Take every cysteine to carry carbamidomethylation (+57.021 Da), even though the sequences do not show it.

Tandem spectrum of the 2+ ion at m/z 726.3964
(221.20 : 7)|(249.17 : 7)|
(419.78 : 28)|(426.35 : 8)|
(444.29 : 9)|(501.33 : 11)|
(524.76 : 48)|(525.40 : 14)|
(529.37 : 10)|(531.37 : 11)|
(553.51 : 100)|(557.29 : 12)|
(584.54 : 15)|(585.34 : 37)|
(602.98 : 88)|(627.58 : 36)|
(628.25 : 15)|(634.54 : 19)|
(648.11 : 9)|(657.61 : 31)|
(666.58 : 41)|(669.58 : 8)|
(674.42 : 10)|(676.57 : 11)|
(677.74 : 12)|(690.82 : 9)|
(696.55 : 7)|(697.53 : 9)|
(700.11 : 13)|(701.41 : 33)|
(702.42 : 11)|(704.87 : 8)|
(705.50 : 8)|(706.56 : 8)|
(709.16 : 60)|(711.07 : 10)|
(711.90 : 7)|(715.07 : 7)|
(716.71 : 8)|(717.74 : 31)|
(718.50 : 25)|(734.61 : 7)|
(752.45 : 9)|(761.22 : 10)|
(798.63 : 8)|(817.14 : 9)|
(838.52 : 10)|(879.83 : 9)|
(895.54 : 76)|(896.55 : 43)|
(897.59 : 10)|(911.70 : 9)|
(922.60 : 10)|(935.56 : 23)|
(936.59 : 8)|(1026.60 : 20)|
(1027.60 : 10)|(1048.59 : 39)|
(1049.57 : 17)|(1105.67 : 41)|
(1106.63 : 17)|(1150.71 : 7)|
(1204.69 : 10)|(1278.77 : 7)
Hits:
1. LAAGLMPAPEPEKK | 98%
PTMs: none
Error: -4.9 ppm
Explained intensity: 24%
From protein: PB1 domain-containing protein (CHLRE_10g430501v5, A0A2K3D9U2)
Protein positions: 475-488
Organism: Chlamydomonas reinhardtii
Neutral mass: 1450.778 Da
What each peak is: b5 426.35, y4 501.33, a6 529.37, b6 557.29, y12^2+ 634.54, precursor-H2O^2+ 717.74, y7 798.63, y8 895.54, y8 13C 896.55, y9 1026.60, y9 13C 1027.60, b11 1048.59, b11 13C 1049.57

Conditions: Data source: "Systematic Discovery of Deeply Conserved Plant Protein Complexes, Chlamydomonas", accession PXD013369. The sample was sourced from Chlamydomonas reinhardtii. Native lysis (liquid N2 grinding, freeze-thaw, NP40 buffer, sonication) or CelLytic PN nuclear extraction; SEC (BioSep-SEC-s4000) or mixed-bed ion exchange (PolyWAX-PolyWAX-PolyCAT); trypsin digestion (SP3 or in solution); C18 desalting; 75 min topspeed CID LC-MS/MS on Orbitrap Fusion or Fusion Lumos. Digestion of the proteins employed trypsin. Low-resolution MS/MS; allow 0.5 m/z on fragment masses.